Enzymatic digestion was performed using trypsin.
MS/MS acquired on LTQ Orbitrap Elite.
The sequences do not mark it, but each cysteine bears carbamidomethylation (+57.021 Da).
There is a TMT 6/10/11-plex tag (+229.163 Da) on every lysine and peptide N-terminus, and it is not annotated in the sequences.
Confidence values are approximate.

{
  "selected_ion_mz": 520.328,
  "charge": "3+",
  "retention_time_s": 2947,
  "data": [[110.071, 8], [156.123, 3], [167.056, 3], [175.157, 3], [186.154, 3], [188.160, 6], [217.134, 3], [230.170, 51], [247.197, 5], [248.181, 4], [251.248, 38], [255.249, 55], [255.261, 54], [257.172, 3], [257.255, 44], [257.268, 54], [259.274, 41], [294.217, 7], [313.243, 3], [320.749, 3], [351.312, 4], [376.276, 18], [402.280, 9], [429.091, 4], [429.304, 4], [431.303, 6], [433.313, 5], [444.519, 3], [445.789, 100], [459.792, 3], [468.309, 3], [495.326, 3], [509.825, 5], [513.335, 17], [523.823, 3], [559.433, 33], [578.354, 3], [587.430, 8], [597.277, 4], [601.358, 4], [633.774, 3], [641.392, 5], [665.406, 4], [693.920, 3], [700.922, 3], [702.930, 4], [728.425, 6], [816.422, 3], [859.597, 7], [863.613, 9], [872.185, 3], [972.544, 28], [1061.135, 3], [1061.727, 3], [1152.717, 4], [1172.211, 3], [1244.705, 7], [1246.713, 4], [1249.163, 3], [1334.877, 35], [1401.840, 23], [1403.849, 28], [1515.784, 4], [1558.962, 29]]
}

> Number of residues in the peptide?
Residues: 7.

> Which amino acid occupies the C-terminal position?
Lysine, i.e. K.

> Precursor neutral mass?
Evaluating 3 × (m/z − 1.00728) gives 1557.962 Da.

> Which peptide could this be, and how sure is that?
{"KPFSQHK": "confident, 98%"}

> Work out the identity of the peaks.
ion	m/z
y1	376.276
y2	513.335
y2^2	257.172
y3	641.392
y4	728.425
y6	972.544
b1	587.430
b1^2	294.217
b4^2	459.792
b5^2	523.823
y2-H2O	495.326
a1	559.433
prec	1558.962
imm H	110.071
tag ion	230.170

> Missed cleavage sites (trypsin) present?
Count: 0.

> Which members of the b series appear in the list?
b1, b4 and b5.

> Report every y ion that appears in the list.
y1, y2, y3, y4 and y6.

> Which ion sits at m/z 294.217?
m/z 294.217 is identified as b1^2, representing the first residue (K), charge 2+.